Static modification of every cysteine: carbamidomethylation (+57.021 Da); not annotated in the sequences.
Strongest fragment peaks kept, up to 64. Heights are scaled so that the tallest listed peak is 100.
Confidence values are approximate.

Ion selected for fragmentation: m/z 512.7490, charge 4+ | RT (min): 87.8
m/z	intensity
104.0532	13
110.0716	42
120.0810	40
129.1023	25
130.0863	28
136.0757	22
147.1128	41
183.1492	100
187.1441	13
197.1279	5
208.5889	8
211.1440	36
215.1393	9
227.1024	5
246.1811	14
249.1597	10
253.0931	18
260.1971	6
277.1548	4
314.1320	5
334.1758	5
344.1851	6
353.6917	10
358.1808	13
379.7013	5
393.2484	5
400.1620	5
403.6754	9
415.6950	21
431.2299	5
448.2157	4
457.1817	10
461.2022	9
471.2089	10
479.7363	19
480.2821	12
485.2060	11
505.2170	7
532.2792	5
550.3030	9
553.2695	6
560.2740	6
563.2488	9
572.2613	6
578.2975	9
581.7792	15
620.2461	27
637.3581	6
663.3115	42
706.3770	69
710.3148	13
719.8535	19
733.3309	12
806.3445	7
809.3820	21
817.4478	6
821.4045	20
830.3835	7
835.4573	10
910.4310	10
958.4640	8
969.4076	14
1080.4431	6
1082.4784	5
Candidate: SHDHITDYIMPTTFELK (confidence 99%)
Formula: C92H138N22O29S; Theoretical neutral mass: 2046.9721 Da; Precursor error: -2.5 ppm; Bond coverage: 7 of 16; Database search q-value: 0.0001
Peaks accounted for:
- imm H, 110.0716
- y(1), 147.1128
- imm F, 120.0810
- y(1)-NH3, 130.0863
- y(1)-H2O, 129.1023
- imm Y, 136.0757
- b(8), 969.4076
- imm M, 104.0532
- b(8)++, 485.2060
- y(7), 835.4573
- b(7)++, 403.6754
- b(14)++, 830.3835
- b(7), 806.3445
- b(5)-H2O, 572.2613
- y(2), 260.1971
- y(7)-H2O, 817.4478
- y(5), 637.3581
Likely also present: LTVFDWDK/2 at m/z 512.26, with b(2) 215.1393, y(4) 563.2488, y(5) 710.3148, y(6) 809.3820, y(7) 910.4310

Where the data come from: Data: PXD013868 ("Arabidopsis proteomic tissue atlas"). Material from Arabidopsis thaliana was analysed. Sample conditions: strain: Columbia-0; genotype: wild type. Enzyme: trypsin. MS instrument: Q Exactive HF | fragmentation: HCD.